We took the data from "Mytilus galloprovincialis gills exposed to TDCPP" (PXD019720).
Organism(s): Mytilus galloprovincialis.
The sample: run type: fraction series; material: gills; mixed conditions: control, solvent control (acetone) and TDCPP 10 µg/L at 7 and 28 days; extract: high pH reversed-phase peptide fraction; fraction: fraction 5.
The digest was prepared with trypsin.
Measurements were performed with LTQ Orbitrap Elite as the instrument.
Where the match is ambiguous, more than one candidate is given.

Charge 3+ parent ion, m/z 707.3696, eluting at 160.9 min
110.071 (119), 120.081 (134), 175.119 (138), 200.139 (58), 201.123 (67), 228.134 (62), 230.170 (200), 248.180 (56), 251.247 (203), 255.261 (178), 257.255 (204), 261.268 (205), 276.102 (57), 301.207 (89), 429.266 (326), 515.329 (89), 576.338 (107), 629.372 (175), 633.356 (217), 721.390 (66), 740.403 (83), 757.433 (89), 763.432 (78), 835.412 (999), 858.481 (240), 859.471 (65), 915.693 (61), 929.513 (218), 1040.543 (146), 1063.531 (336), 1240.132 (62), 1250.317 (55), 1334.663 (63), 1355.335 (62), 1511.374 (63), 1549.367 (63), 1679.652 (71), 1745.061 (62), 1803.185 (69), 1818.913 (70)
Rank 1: [TMT6plex]-AQFGSDLDQATQNLLNR (prob. 0.99)
Modified residues: a TMT 6/10/11-plex tag on the N-terminus
Monoisotopic mass: 2119.0861 Da
Mass error: +0.4 ppm
Share of listed intensity explained: 65%
Protein match: ATP synthase subunit alpha (MGAL_10B056553, A0A8B6CRC1)
Position in protein: 445-461
Protein's organism: Mytilus galloprovincialis
Termini: one end was not made by the enzyme
Interpreted peaks: F immonium = 120.081, y1 = 175.119, internal-NL-CO = 200.139, internal-NL = 228.134, whole tag = 230.170, b1 = 301.207, b2 = 429.266, y4 = 515.329, b3 = 576.338, y5 = 629.372, b4 = 633.356, y6-NH3 = 740.403, y6 = 757.433, b6 = 835.412, y7 = 858.481, y8 = 929.513, y9-NH3 = 1040.543, b8 = 1063.531